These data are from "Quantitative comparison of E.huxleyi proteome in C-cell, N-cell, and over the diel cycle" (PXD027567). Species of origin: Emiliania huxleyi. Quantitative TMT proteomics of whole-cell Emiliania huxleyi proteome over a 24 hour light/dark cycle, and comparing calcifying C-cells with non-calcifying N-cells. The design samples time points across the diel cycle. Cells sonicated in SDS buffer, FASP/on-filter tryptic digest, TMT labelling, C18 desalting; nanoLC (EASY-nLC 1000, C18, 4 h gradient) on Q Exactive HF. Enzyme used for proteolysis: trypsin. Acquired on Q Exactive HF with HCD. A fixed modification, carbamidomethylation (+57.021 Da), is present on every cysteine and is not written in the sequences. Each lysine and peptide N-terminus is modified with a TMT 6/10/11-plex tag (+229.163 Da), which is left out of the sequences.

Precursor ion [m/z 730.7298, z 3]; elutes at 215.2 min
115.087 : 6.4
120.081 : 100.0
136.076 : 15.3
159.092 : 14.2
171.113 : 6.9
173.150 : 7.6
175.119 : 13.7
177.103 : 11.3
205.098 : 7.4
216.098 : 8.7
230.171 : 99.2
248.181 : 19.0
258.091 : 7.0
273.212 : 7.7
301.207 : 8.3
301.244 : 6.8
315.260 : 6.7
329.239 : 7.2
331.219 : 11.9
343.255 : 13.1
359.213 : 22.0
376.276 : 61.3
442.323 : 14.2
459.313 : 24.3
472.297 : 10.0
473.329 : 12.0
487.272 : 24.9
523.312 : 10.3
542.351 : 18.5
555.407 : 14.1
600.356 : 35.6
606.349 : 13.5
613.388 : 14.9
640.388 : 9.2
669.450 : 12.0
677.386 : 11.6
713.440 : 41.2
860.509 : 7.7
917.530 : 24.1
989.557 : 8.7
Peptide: AGELLFGLGFSQAM(ox)M(ox)K
Confidence: firm
Other possibilities: -
PTMs: oxidation on M14 and oxidation on M15; Monoisotopic mass: 2189.1630 Da; Matched intensity: 66%; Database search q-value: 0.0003; Protein: ABC transporter protein (EMIHUDRAFT_68429, R1CZ91); Residues: 114-129; Species: Emiliania huxleyi
Fragment ions:
376.276: y1 +K
523.312: y2 +M(ox)
301.207: b1 +A
487.272: b3 +GE
600.356: b4 +L
713.440: b5 +L
860.509: b6 +F
917.530: b7 +G
459.313: y2-CH4SO
606.349: y3-CH4SO
677.386: y4-CH4SO
273.212: a1
171.113: internal-GL
177.103: internal-FG-CO
205.098: internal-FG
216.098: internal-SQ
120.081: imm F
230.171: intact tag